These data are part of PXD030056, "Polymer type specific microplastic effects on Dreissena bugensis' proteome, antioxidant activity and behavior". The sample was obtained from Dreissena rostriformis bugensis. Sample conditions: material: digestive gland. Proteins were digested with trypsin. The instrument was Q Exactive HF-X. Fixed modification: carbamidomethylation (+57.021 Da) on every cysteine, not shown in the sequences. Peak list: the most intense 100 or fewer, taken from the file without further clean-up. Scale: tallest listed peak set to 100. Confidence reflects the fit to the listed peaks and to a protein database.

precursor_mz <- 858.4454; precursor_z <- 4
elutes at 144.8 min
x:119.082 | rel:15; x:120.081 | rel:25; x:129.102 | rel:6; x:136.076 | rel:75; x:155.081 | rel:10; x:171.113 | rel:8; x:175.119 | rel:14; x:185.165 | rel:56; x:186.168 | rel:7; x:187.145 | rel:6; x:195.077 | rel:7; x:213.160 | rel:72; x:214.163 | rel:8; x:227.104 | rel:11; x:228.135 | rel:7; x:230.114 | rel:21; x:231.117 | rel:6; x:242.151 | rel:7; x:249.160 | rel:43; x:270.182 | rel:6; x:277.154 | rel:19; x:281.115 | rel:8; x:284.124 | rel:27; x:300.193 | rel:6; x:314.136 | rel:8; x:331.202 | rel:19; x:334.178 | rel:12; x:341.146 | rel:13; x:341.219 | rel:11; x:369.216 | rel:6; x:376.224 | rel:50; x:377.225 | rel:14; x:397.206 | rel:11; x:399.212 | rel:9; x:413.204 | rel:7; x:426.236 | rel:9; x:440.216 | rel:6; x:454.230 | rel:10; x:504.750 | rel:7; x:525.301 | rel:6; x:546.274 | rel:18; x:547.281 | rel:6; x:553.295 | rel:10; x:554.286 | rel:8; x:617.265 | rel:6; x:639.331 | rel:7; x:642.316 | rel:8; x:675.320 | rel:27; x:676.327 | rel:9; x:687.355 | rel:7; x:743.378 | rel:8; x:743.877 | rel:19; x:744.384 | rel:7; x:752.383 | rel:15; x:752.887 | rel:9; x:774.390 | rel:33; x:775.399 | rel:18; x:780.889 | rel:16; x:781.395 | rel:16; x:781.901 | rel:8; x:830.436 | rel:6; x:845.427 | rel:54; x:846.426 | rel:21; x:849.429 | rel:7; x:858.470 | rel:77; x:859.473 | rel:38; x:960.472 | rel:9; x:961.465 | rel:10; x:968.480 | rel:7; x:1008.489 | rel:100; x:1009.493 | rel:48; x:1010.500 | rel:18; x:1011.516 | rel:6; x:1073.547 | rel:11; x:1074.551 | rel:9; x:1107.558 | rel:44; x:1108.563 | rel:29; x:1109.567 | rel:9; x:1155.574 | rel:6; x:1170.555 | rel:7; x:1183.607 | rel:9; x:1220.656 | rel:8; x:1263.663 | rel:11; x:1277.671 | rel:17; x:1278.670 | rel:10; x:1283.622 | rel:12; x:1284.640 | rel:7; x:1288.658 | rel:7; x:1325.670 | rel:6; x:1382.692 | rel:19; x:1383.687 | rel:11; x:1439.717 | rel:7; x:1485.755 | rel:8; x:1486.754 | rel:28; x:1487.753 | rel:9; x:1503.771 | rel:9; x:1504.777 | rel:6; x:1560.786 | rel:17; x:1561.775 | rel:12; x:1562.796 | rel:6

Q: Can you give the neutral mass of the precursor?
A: The value is 3429.752 Da, the product of (m/z − 1.00728) and 4.

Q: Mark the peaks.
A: 1008.489 [y8]; 136.076 [imm. Y]; 213.160 [b2]; 185.165 [a2]; 845.427 [y7]; 376.224 [b3]; 1009.493 [y8 iso1]; 1107.558 [y9]; 249.160 [LY-CO internal]; 774.390 [y6]; 1108.563 [y9 iso1]; 1486.754 [y13-NH3]; 284.124 [GPE internal]; 675.320 [y5]; 120.081 [imm. F]; 230.114 [AAS internal]; 846.426 [y7 iso1]; 277.154 [LY internal]; 743.877 [y13-NH3++]; 775.399 [y6 iso1]; 546.274 [y4]; 1010.500 [y8 iso2]; 1277.671 [y11]; 1560.786 [y14]; 780.889 [y14++]; 781.395 [y14++ iso1]; 752.383 [y13++]; 175.119 [y1]; 377.225 [b3 iso1]; 341.146 [GPEG internal]; 334.178 [YLG internal]; 227.104 [PE internal]; 1073.547 [y31+++]; 397.206 [PEGL internal]; 1278.670 [y11 iso1]; 155.081 [GP internal]; 1109.567 [y9 iso2]; 676.327 [y5 iso1]; 752.887 [y13++ iso1]; 1487.753 [y13-NH3 iso1]; 399.212 [y3]; 1503.771 [y13]; 554.286 [y9++]; 781.901 [y14++ iso2]; 214.163 [b2 iso1]; 1220.656 [b13]; 743.378 [y13-H2O++]; 1485.755 [y13-H2O]; 171.113 [LG internal]; 186.168 [a2 iso1]; 744.384 [y13-NH3++ iso1]; 504.750 [y8++]; 242.151 [LGA internal]; 639.331 [y11++]; 547.281 [y4 iso1]; 1504.777 [y13 iso1]; 270.182 [IVG internal]; 231.117 [AAS internal iso1]; 830.436 [y15++]

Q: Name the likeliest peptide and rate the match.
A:
1. VLYLGAASGTTVSHVSDIVGPEGLVYAVEFSHR | almost certain, 99%

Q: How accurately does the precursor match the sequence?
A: Error -1.3 ppm vs. calculated m/z 858.4465.

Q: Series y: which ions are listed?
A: y1, y3, y4, y5, y6, y7, y8, y9, y11, y13, y14, y15 and y31.